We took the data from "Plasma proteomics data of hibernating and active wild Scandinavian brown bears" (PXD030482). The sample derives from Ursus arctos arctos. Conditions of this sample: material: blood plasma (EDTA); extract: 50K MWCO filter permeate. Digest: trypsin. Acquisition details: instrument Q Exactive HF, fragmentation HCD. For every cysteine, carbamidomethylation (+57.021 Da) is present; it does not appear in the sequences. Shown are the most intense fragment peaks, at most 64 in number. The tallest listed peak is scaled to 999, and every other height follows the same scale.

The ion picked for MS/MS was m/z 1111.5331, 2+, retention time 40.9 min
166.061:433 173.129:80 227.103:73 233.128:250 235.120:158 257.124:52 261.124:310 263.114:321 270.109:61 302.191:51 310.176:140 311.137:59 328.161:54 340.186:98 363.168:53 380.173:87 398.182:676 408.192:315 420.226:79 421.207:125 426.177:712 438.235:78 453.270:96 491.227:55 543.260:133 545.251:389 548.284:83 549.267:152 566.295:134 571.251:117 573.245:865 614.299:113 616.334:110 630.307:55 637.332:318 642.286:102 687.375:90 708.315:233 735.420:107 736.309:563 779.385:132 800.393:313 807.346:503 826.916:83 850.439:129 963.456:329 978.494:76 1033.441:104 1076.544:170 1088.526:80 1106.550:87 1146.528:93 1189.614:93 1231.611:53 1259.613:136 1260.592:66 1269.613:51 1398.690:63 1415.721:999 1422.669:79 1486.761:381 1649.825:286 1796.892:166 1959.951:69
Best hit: [+27.9949]-HPYFYAPELLYYAQQYK
Conf.: fairly high, 90%
Mods: formylation on the N-terminus
Error: -0.2 ppm
Share of listed intensity explained: 88%
Bond coverage: 14 of 16
Observed mass: 2221.052 Da
Fragment matches: 310.176 y2+; 438.235 y3+; 566.295 y4+; 637.332 y5+; 800.393 y6+; 963.456 y7+; 1076.544 y8+; 1189.614 y9+; 1415.721 y11+; 1486.761 y12+; 1649.825 y13+; 1796.892 y14+; 1959.951 y15+; 166.061 b1+; 263.114 b2+; 426.177 b3+; 573.245 b4+; 736.309 b5+; 807.346 b6+; 1033.441 b8+; 1146.528 b9+; 1259.613 b10+; 630.307 b10++; 1422.669 b11+; 420.226 y3-H2O+; 421.207 y3-NH3+; 548.284 y4-H2O+; 549.267 y4-NH3+; 1398.690 y11-NH3+; 235.120 a2+; 398.182 a3+; 545.251 a4+; 708.315 a5+; 1231.611 a10+; 227.103 int(PE); 233.128 int(PY-CO); 257.124 int(QQ); 261.124 int(PY); 311.137 int(YF); 328.161 int(AQQ); 340.186 int(PEL); 363.168 int(YAQ); 408.192 int(PYF); 453.270 int(PELL); 491.227 int(YAQQ); 571.251 int(PYFY); 616.334 int(PELLY)